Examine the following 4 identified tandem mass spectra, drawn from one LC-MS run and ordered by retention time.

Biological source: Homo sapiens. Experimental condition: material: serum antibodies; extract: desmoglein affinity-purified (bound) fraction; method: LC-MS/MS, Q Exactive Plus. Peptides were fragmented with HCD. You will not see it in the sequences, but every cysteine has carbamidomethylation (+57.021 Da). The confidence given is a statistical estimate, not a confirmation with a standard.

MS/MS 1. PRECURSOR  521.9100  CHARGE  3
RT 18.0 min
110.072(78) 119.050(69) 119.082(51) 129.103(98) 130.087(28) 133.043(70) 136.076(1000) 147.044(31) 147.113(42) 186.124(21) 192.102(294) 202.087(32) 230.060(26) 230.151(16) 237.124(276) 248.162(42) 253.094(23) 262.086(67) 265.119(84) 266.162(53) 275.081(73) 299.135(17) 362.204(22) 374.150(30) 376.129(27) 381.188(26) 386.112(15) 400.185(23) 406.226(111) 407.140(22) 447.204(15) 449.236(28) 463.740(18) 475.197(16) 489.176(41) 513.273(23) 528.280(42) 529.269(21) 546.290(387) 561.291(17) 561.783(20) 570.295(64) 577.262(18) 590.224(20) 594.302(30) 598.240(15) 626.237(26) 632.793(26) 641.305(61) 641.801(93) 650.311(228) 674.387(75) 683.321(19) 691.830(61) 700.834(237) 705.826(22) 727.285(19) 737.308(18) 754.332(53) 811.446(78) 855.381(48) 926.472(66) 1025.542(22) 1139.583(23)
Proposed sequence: YTCNVN[+0.9840]HKPSNTK, 0.99
Neutral mass: 1562.708 Da
Marked peaks: 110.072 is imm H; 129.103 is y1-H2O; 130.087 is y1-NH3; 133.043 is imm C(cam); 136.076 is imm Y; 147.113 is y1; 230.151 is y2-H2O; 237.124 is a2; 248.162 is y2; 253.094 is internal N[+0.9840]H; 262.086 is internal TC; 265.119 is b2; 266.162 is internal HK; 275.081 is internal CN; 299.135 is internal PSN; 362.204 is y3; 374.150 is internal CNV; 376.129 is internal TCN; 381.188 is internal N[+0.9840]HK; 400.185 is internal PSNT; 406.226 is y7 2+; 407.140 is b3-H2O; 449.236 is y4; 463.740 is y8 2+; 475.197 is internal TCNV; 489.176 is internal CNVN[+0.9840]; 513.273 is y9 2+; 528.280 is y5-H2O; 529.269 is y5-NH3; 546.290 is y5; 561.291 is y10-H2O 2+; 561.783 is y10-NH3 2+; 570.295 is y10 2+; 641.305 is y11-H2O 2+; 641.801 is y11-NH3 2+; 650.311 is y11 2+; 674.387 is y6; 691.830 is y12-H2O 2+; 700.834 is y12 2+; 811.446 is y7; 926.472 is y8; 1025.542 is y9; 1139.583 is y10

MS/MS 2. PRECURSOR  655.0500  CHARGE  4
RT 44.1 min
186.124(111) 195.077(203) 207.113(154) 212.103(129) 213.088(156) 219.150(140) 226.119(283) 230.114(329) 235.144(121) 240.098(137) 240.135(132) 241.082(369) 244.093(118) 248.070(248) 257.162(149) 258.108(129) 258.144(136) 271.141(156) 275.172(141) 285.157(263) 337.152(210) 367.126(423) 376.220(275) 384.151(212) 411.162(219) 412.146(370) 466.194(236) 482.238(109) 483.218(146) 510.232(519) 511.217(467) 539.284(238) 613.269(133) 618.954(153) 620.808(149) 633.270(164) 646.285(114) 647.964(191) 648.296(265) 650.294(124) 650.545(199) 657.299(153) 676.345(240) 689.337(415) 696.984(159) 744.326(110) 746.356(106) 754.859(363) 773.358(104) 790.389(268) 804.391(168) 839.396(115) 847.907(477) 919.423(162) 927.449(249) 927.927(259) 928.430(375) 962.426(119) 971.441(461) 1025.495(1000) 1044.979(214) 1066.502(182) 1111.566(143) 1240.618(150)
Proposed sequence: QEGNVFSCSVMHEALHNHYTQK with an M+1 precursor, 0.90
Neutral mass: 2616.171 Da (M+1 peak)
Marked peaks: 226.119 is y5 3+; 230.114 is a2; 240.098 is b2-H2O; 241.082 is b2-NH3; 248.070 is internal SC; 257.162 is y2-H2O; 258.108 is b2; 258.144 is y2-NH3; 271.141 is internal GNV; 275.172 is y2; 376.220 is y3; 411.162 is b4-H2O; 412.146 is b4-NH3; 510.232 is b5-H2O; 511.217 is b5-NH3; 539.284 is y4; 618.954 is y15 3+; 620.808 is y10 2+; 647.964 is y16 3+; 648.296 is y16 3+ M+1; 650.294 is prec-H2O 4+; 650.545 is prec-NH3 4+; 657.299 is b6-H2O; 676.345 is y5; 689.337 is y11 2+; 696.984 is y17 3+; 744.326 is b7-H2O; 754.859 is y12 2+; 773.358 is y6-NH3; 790.389 is y6; 804.391 is y13 2+; 839.396 is y14-NH3 2+; 847.907 is y14 2+; 919.423 is y15-NH3 2+; 927.449 is y7; 927.927 is y15 2+; 928.430 is y15 2+ M+1; 971.441 is y16 2+; 1044.979 is y17 2+; 1111.566 is y9; 1240.618 is y10

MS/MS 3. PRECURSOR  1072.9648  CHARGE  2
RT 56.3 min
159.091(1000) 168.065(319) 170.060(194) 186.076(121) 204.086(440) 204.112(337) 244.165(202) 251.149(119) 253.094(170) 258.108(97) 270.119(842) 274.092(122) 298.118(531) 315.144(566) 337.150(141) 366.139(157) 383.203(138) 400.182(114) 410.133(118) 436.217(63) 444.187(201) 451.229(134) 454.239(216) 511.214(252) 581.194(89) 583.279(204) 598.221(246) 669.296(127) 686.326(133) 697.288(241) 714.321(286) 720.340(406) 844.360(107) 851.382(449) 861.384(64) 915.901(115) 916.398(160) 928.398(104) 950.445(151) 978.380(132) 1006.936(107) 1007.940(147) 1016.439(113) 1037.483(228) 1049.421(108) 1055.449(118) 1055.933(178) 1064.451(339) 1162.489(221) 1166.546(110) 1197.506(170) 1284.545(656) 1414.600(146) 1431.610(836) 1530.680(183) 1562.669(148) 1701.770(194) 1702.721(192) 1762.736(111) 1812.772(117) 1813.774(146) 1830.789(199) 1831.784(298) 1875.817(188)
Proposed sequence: WQQ[+0.9840]GNVFSCSVMHEALHN, 0.95
Neutral mass: 2143.915 Da
Marked peaks: 159.091 is imm W; 251.149 is internal LH; 253.094 is y2-NH3; 258.108 is internal QQ[+0.9840]; 270.119 is y2; 298.118 is b2-NH3; 315.144 is b2; 383.203 is y3; 400.182 is internal Q[+0.9840]GNV; 444.187 is b3; 451.229 is internal HEAL; 454.239 is y4; 583.279 is y5; 598.221 is b5-NH3; 686.326 is a6; 697.288 is b6-NH3; 714.321 is b6; 720.340 is y6; 844.360 is b7-NH3; 851.382 is y7; 861.384 is b7; 915.901 is y16 2+; 916.398 is y16 2+ M+1; 950.445 is y8; 1006.936 is b17 2+; 1037.483 is y9; 1064.451 is prec-NH3 2+; 1197.506 is y10; 1284.545 is y11; 1414.600 is y12-NH3; 1431.610 is y12; 1530.680 is y13; 1562.669 is b13; 1762.736 is b15; 1812.772 is y16-H2O; 1813.774 is y16-NH3; 1830.789 is y16; 1831.784 is y16 M+1; 1875.817 is b16

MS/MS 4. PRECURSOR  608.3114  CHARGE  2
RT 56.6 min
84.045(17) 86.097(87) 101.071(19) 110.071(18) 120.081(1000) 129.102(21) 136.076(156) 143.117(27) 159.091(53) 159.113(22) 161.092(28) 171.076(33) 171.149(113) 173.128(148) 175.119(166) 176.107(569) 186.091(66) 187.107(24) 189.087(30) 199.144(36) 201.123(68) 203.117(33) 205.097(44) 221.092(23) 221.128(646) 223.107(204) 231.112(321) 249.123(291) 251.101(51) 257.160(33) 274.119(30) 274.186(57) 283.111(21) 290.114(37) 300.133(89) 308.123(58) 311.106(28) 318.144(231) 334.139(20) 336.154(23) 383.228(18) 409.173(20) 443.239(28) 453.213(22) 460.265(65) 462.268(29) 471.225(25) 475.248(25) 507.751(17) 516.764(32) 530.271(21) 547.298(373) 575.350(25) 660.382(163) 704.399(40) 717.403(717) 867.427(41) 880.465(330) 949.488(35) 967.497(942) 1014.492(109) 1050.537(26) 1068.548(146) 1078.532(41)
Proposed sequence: FTSYGISWVR, 0.99
Neutral mass: 1214.608 Da
Marked peaks: 86.097 is imm L/I; 120.081 is imm F; 136.076 is imm Y; 159.091 is imm W; 161.092 is internal TS-CO; 171.076 is internal TS-H2O; 173.128 is internal IS-CO; 175.119 is y1; 189.087 is internal TS; 201.123 is internal IS; 221.092 is internal YG; 221.128 is a2; 223.107 is internal SY-CO; 231.112 is b2-H2O; 249.123 is b2; 251.101 is internal SY; 257.160 is y2-NH3; 274.119 is internal SW; 274.186 is y2; 290.114 is internal SYG-H2O; 308.123 is internal SYG; 318.144 is b3-H2O; 336.154 is b3; 409.173 is internal TSYG; 443.239 is y3-NH3; 460.265 is y3; 475.248 is y8-H2O 2+; 530.271 is y4-NH3; 547.298 is y4; 660.382 is y5; 717.403 is y6; 880.465 is y7; 949.488 is y8-H2O; 967.497 is y8; 1050.537 is y9-H2O; 1068.548 is y9